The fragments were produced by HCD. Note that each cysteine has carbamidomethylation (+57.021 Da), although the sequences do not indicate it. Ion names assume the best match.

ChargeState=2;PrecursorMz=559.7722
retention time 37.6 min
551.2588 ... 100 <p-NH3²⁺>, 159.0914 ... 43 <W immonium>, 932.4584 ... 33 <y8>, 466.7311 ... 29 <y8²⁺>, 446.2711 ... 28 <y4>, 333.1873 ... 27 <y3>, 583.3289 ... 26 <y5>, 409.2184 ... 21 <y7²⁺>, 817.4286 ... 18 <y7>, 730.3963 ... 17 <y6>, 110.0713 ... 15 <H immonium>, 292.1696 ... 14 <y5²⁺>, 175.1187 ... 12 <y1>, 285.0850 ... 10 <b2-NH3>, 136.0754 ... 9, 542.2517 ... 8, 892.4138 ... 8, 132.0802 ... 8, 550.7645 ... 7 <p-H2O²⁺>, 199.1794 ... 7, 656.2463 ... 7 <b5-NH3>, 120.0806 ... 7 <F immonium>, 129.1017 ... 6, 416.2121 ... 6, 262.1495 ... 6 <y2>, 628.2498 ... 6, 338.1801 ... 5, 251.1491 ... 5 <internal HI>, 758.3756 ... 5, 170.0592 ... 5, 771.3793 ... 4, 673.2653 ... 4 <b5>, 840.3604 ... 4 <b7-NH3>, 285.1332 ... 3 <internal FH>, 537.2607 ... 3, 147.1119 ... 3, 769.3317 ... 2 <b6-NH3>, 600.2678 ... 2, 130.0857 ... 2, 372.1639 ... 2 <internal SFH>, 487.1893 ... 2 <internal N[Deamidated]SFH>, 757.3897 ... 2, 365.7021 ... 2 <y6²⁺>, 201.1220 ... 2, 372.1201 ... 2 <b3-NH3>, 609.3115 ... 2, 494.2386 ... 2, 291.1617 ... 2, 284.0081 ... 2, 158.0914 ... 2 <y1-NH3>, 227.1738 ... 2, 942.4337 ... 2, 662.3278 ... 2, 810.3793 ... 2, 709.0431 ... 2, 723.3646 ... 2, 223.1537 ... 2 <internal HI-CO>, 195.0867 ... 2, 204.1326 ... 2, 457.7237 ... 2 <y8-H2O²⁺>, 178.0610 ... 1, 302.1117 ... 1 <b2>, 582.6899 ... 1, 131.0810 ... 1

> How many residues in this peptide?
Number of residues: 9.

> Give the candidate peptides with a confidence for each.
WN[Deamidated]SFHIASR (prob. 99%)

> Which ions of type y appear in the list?
y1, y2, y3, y4, y5, y6, y7 and y8.

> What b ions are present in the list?
b2 and b5.

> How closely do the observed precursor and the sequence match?
m/z (calc) = 559.7725; error = -0.6 ppm.

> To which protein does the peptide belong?
Ankyrin repeat domain-containing protein 16 (ANKRD16, Q6P6B7), residues 138 to 146.